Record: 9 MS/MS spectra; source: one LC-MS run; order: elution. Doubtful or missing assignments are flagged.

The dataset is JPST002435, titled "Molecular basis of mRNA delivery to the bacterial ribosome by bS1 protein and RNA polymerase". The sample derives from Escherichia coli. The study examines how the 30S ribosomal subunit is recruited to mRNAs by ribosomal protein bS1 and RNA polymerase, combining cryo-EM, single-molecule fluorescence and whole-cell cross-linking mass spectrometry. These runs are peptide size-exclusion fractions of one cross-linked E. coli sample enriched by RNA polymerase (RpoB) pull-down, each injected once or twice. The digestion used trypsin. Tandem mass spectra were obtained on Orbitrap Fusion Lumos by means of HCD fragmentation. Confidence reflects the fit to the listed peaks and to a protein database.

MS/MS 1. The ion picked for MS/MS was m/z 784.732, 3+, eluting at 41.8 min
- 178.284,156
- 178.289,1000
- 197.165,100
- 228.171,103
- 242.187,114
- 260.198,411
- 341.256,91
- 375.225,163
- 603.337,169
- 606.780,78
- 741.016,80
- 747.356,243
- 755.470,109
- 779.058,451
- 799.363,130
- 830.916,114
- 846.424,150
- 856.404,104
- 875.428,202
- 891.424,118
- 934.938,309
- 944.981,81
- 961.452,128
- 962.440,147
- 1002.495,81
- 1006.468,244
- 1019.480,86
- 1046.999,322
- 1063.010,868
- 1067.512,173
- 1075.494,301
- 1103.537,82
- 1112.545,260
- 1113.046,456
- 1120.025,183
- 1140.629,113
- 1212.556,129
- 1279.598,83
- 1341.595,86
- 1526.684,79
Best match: KVLE[+14.0157]SAIANAEHNDGADIDDLK (prob. 90%)
Assigned peaks: y20++ (1063.010), y21++ isotope (1113.046), parent-NH3+++ (779.058), y2 (260.198), b20++ (1046.999), y18++ (934.938), y10 (1075.494), y21++ (1112.545), y19++ (1006.468), b17++ (875.428), y5 (603.337), y3 (375.225), y8 (846.424), y15++ (799.363), y11 (1212.556), y9 (961.452), y17++ (891.424), y2-H2O (242.187), b11 (1140.629), b7 (755.470), b2 (228.171), b3 (341.256), y12 (1341.595), b21++ (1103.537), y14 (1526.684), y11++ (606.780)

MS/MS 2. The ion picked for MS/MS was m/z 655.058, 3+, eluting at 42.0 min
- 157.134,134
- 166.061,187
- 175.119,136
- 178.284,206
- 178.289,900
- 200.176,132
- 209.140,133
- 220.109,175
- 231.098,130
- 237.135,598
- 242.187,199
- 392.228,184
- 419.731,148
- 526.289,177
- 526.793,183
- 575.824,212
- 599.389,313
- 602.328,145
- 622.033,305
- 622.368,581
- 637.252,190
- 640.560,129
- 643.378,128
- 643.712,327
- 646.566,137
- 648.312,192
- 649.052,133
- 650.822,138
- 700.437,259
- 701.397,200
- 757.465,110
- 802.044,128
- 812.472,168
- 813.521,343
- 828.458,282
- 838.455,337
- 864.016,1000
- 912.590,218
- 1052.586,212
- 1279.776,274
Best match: VHGVYKPGNVVLTPTILR (prob. 90%)
Assigned peaks: y16++ (864.016), b2 (237.135), y17+++ isotope (622.368), y7 (813.521), b8 (838.455), y5 (599.389), y17+++ (622.033), y12 (1279.776), y6 (700.437), y8 (912.590), b11++ (575.824), b10++ isotope (526.793), b10++ (526.289), b8++ (419.731), y1 (175.119), parent-H2O+++ (649.052), a2 (209.140)

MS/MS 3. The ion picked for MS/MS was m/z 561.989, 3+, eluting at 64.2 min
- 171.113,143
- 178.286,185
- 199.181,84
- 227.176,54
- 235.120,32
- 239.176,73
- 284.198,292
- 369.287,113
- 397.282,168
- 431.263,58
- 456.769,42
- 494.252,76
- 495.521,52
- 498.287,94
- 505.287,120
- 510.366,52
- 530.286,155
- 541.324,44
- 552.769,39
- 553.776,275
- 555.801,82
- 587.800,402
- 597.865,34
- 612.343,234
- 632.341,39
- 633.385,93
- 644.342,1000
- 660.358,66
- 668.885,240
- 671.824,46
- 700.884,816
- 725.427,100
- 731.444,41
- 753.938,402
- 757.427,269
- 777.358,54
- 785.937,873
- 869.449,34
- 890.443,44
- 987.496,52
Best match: IGLLLDM[+15.9949]PLRDIE[+14.0157]R (prob. 80%)
Assigned peaks: y10++ (644.342), y13++ (785.937), y11++ (700.884), y13-CH4SO++ (753.938), y9++ (587.800), b3 (284.198), y12++ (757.427), y11-CH4SO++ (668.885), y10-CH4SO++ (612.343), b4 (397.282), y8++ (530.286), b2 (171.113), y12+++ (505.287), a4 (369.287), y12-CH4SO++ (725.427), y8-CH4SO++ (498.287), internal LL-CO (199.181), y9-CH4SO++ (555.801), y3 (431.263), internal LL (227.176), b5 (510.366), y7++ (456.769)

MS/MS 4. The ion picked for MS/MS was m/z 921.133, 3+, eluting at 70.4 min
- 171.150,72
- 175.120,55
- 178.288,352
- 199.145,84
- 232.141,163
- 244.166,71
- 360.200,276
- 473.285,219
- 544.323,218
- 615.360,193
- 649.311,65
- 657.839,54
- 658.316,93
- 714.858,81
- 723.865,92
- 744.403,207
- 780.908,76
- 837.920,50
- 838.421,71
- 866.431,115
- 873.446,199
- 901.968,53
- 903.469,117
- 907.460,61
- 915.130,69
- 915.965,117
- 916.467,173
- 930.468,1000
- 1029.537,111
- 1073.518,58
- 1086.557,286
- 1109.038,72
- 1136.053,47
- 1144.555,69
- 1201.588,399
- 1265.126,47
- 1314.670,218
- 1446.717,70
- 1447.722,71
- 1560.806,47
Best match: none found

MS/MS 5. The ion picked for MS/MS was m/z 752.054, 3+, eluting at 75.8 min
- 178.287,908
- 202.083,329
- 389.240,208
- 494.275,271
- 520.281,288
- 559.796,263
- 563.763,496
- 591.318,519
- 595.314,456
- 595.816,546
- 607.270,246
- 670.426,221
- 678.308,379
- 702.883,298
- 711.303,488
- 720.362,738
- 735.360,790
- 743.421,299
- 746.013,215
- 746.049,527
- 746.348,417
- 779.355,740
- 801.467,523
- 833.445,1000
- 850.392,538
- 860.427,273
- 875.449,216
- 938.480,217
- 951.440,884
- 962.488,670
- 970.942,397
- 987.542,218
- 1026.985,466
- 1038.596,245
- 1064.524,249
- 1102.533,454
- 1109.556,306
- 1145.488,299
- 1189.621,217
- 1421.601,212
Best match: QRFPTLPFMALTATADDTTR via the M+1 peak (prob. 90%)
Assigned peaks: y9 (951.440), y7 (779.355), b10++ isotope (595.816), y8 (850.392), parent-NH3+++ (746.049), b10++ (595.314), y6 (678.308), b6 (743.421), b8++ (494.275), b9++ (559.796), y10 (1064.524), y5 (607.270), b8 (987.542), b10 (1189.621)

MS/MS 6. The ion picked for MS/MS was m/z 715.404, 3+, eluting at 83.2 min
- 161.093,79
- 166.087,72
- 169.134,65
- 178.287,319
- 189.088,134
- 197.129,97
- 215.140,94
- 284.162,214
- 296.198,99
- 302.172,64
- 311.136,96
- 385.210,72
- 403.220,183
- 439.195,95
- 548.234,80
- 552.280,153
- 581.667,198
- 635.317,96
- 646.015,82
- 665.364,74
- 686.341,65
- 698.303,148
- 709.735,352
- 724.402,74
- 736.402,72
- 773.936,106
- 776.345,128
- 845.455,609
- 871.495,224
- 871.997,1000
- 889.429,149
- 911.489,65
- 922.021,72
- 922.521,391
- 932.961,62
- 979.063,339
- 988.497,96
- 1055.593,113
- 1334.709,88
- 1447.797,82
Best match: none found

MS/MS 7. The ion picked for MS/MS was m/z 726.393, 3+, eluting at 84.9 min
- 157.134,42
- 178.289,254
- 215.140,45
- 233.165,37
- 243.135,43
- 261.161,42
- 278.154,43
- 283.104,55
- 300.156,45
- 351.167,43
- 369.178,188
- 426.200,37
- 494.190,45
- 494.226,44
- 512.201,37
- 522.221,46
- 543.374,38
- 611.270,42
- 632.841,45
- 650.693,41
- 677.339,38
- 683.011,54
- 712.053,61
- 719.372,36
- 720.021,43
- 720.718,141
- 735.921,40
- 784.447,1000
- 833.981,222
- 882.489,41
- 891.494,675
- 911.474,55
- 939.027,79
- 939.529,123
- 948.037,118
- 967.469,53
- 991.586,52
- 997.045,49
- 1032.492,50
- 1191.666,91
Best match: AND[-18.0106]IDVPAALIDSEIDVLRR (prob. 35%)
Assigned peaks: y14++ (784.447), y16++ (891.494), y15++ (833.981), parent-NH3+++ (720.718), y17-NH3++ (939.529), y17++ (948.037), y17-H2O++ (939.027), b3 (283.104), internal EI-CO (215.140), b5-NH3 (494.190), internal EI (243.135), y16-H2O++ (882.489), y13++ (735.921), y4 (543.374)

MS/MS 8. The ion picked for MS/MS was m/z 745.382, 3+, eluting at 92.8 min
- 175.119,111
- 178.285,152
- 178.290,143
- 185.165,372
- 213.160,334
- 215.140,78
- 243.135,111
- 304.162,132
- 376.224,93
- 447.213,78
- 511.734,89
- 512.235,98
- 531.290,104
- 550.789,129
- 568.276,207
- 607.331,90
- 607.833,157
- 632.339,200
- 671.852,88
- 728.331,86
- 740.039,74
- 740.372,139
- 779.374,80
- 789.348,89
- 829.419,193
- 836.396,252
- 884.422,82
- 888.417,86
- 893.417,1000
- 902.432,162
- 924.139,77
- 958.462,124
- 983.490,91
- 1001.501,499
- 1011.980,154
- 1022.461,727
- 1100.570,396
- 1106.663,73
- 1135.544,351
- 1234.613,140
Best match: IVWSTREM[+15.9949]GRVYHAAGVER via the M+1 peak (prob. 70%) / IVW[+15.9949]STREMGRVYHAAGVER via the M+1 peak (prob. 10%)
The site of the modification is ambiguous.
Assigned peaks, taking the likeliest candidate: a2 (185.165), b2 (213.160), y2 (304.162), y1 (175.119), y5 (531.290)

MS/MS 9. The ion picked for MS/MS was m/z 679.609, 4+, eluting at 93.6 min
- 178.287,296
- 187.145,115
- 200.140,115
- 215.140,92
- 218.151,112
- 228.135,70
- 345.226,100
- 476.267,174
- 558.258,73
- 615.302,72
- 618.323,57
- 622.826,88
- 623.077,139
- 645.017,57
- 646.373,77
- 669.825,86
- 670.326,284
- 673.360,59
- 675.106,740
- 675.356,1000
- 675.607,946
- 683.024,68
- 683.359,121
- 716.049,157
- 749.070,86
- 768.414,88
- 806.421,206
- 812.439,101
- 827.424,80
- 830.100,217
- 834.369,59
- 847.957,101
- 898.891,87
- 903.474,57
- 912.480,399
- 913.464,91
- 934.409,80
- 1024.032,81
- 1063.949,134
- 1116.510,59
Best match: unknown